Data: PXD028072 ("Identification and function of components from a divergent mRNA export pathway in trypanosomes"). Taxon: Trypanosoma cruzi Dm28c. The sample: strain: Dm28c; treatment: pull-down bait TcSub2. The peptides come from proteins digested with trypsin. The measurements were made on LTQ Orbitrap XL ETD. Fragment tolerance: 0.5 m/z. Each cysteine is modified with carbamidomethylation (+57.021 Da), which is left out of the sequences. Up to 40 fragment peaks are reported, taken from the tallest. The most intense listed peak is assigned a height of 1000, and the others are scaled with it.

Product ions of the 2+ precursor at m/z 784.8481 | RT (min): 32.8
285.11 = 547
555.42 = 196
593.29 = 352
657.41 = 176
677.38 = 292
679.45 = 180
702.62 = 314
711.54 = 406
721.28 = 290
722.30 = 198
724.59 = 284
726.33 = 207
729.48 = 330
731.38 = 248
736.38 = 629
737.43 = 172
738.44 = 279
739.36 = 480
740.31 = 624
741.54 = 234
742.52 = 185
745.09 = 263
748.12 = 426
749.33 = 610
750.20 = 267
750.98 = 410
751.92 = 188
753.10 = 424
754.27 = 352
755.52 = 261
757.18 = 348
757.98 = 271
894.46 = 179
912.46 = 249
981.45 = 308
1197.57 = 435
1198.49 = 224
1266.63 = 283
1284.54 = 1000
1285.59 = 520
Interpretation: FHSSESGEDMTTLK, confident
Modifications: none; Calculated mass: 1567.6824 Da; Error: -0.5 ppm; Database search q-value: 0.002; Measured neutral mass: 1567.682 Da
Annotated peaks: 285.11 is b2 | 593.29 is y5 | 711.54 is y13 2+ | 894.46 is y8 | 981.45 is y9 | 1197.57 is y11 | 1198.49 is y11 13C | 1266.63 is y12-H2O | 1284.54 is y12 | 1285.59 is y12 13C